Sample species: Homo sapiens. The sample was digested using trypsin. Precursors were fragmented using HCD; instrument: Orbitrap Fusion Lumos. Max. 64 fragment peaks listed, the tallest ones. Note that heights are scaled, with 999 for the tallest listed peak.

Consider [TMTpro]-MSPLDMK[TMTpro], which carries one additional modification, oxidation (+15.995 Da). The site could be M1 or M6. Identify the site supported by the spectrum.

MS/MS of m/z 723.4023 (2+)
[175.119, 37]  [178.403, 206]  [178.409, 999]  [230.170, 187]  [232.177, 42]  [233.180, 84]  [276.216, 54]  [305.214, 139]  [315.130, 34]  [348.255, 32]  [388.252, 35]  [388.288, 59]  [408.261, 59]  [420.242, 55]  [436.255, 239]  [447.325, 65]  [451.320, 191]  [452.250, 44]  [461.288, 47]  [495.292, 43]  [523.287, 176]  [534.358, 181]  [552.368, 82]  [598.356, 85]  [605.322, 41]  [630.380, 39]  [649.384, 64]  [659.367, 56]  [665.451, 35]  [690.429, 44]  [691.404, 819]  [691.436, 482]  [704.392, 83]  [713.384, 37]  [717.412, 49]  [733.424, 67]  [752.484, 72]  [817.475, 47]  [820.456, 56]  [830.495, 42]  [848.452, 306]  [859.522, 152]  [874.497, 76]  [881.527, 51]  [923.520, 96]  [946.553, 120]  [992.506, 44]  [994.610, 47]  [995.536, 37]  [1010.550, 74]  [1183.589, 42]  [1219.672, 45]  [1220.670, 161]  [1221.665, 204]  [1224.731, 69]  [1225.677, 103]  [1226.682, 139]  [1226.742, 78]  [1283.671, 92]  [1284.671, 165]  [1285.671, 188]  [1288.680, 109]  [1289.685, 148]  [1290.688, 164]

The modification is placed on M6, which gives [TMTpro]-MSPLDM[Oxidation]K[TMTpro]. The observation of b1 at 436.255, b2 at 523.287 and b5 at 848.452 is consistent with M6 and inconsistent with M1.

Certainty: 0.99
Explained peaks: 451.320 = y1, 598.356 = y2, 713.384 = y3, 923.520 = y5, 1010.550 = y6, 436.255 = b1, 523.287 = b2, 733.424 = b4, 848.452 = b5, 534.358 = y2-64, 649.384 = y3-64, 859.522 = y5-64, 946.553 = y6-64, 408.261 = a1, 495.292 = a2, 820.456 = a5, 691.404 = precursor-64^2+, 305.214 = cleaved tag